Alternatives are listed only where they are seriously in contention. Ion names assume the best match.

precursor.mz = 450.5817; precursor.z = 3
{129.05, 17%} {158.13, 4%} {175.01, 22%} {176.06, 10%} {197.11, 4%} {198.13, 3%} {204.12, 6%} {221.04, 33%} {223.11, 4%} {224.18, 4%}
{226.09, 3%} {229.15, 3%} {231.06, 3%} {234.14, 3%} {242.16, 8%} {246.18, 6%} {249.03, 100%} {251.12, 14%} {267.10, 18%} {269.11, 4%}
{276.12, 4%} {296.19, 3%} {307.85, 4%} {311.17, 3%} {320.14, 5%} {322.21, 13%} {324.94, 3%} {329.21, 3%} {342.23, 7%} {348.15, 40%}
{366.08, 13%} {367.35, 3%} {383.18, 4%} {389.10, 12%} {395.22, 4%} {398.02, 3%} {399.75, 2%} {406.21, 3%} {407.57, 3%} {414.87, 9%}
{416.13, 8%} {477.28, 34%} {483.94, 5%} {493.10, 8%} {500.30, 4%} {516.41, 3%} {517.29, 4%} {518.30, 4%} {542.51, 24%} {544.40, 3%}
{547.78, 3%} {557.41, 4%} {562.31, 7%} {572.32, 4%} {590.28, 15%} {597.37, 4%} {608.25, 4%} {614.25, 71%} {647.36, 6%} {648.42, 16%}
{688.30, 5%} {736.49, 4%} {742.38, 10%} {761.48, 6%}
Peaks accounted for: y1 +R = 175.01, y3 +VD = 389.10, y4 +Q = 517.29, y5 +P = 614.25, y6 +K = 742.38, y8++ +EI = 493.10, y9++ +V = 542.51, b2 +EH = 267.10, b3 +V = 366.08, b5 +EI = 608.25, b2-H2O = 249.03, b5-H2O = 590.28, b3-H2O or b9-H2O+++ = 348.15
Peptide: EHVEIKPQVDR [0.99]
Modifications: none; Chemical formula: C58H96N18O19; Theoretical neutral mass: 1348.7099 Da; Mass error: +9.9 ppm; Explained intensity: 51%; Bonds covered: 7 of 10; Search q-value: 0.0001; Stretches of unproven order: E1-H2, E4-I5, V9-D10

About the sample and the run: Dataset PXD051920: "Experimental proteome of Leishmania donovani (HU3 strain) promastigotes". The sample under study is from Leishmania donovani. Conditions of this sample: strain: HU3; material: promastigote cells; time: mid-logarithmic growth phase; medium: RPMI with 10% fetal bovine serum and hemin. Protease: trypsin. Note that the instrument was LTQ Orbitrap Velos. MS2 resolution: low (0.5 m/z tolerance).